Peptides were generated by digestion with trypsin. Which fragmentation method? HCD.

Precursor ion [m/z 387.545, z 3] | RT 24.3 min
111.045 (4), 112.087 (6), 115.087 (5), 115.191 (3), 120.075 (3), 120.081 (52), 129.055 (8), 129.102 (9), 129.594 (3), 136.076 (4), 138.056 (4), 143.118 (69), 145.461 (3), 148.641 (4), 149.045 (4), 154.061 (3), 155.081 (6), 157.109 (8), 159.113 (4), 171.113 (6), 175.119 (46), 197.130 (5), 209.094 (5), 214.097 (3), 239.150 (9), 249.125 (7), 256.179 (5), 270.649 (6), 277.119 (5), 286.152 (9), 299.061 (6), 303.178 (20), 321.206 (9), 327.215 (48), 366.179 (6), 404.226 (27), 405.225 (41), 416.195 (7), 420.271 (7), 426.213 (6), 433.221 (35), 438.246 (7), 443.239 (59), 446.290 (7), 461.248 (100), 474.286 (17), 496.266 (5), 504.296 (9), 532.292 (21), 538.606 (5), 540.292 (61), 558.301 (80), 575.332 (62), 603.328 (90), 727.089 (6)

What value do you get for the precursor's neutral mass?
With 1.00728 as the proton mass, (m/z − 1.00728) × 3 = 1159.613 Da.

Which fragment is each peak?
y1 +R = 175.119, y2 +Q = 303.178, y3 +T = 404.226, y4 +G = 461.248, y5 +P = 558.301, b1 +[Acetyl]-K = 171.113, b2 +R = 327.215, b3 +F = 474.286, b4 +E = 603.328, y1-H2O = 157.109, y2-NH3 = 286.152, y4-H2O = 443.239, y5-H2O = 540.292, y5-H2O 2+ = 270.649, a1 = 143.118, a3 = 446.290, a4 = 575.332, internal PG = 155.081, internal FE-CO = 249.125, internal FE = 277.119, internal RFE = 433.221, Imm-R-NH3 = 112.087, Imm-F = 120.081

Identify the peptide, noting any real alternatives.
[Acetyl]-KRFEPGTQR (confidence 0.98)

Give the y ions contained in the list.
y1, y2, y3, y4 and y5.

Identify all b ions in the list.
b1, b2, b3 and b4.

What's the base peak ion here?
The peak at m/z 461.248 comes from y4, that is, the last 4 residues (GTQR), charge 1+.

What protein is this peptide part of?
MOB kinase activator 3C (MOB3C, Q70IA8), residues 19 to 27.